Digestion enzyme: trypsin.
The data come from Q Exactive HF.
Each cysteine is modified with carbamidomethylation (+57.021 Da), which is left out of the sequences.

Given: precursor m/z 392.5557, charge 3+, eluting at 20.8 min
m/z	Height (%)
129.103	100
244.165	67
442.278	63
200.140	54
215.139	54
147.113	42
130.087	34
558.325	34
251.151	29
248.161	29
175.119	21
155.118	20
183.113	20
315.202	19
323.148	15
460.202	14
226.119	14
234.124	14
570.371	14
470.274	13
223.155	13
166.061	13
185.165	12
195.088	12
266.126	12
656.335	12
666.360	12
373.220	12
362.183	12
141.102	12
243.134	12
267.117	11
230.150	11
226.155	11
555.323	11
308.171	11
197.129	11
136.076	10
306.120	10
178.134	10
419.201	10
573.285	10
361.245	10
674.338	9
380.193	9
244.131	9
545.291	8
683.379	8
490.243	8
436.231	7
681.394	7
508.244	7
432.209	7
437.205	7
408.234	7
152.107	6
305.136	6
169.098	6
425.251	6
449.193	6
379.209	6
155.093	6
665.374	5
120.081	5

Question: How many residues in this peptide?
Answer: The peptide has 10 residues.

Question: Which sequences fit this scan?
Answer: LELHQGHLTK
Posterior probability: 99%

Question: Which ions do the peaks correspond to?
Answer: 129.103 is y1-H2O, 130.087 is y1-NH3, 147.113 is y1, 215.139 is a2, 230.150 is y2-H2O, 243.134 is b2, 248.161 is y2, 308.171 is int. GHL, 323.148 is int. HQG, 361.245 is y3, 362.183 is int. ELH-H2O, 379.209 is int. LHQ, 380.193 is int. ELH, 436.231 is int. LHQG, 460.202 is int. HQGH, 555.323 is y5, 665.374 is y6-H2O, 666.360 is y6-NH3, 683.379 is y6

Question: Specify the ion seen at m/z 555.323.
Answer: m/z 555.323 corresponds to y5, i.e. the last 5 residues (GHLTK), charge 1+.